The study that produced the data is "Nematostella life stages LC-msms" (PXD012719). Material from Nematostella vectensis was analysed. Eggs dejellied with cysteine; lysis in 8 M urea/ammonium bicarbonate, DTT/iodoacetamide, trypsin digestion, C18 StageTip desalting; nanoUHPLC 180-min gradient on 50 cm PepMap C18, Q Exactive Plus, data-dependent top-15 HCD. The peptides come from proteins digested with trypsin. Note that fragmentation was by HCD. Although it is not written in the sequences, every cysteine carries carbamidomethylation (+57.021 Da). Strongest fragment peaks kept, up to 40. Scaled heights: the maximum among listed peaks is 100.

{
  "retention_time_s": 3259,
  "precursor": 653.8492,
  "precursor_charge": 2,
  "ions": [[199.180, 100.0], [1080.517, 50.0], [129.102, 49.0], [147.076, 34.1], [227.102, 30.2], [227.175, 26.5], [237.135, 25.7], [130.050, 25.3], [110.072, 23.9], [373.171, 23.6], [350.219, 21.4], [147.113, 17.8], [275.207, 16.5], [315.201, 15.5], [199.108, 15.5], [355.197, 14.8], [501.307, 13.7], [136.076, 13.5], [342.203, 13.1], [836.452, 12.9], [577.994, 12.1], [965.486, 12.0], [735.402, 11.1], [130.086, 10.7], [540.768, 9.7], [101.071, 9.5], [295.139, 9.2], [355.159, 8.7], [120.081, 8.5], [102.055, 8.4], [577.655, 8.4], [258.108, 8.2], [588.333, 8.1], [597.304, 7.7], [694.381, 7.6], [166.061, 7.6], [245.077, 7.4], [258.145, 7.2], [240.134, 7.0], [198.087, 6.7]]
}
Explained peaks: 147.113 [y1], 275.207 [y2], 501.307 [y4], 588.333 [y5], 735.402 [y6], 836.452 [y7], 965.486 [y8], 1080.517 [y9], 540.768 [y9^2], 597.304 [y10^2], 227.175 [b2], 342.203 [b3], 129.102 [y1-18], 130.086 [y1-17], 199.180 [a2], 199.108 [int(PE-28)], 227.102 [int(PE)], 240.134 [int(EK-18)], 245.077 [int(DE)], 258.145 [int(EK)], 355.197 [int(PEK)], 102.055 [immonium E], 120.081 [immonium F]
Top candidate: LIDETFSPEKK, probability 99%
Modified residues: none
Elemental formula: C59H95N13O20
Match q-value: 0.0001
From protein: Ig-like domain-containing protein (NEMVEDRAFT_v1g246645, A7SPS4)
Neutral mass: 1305.684 Da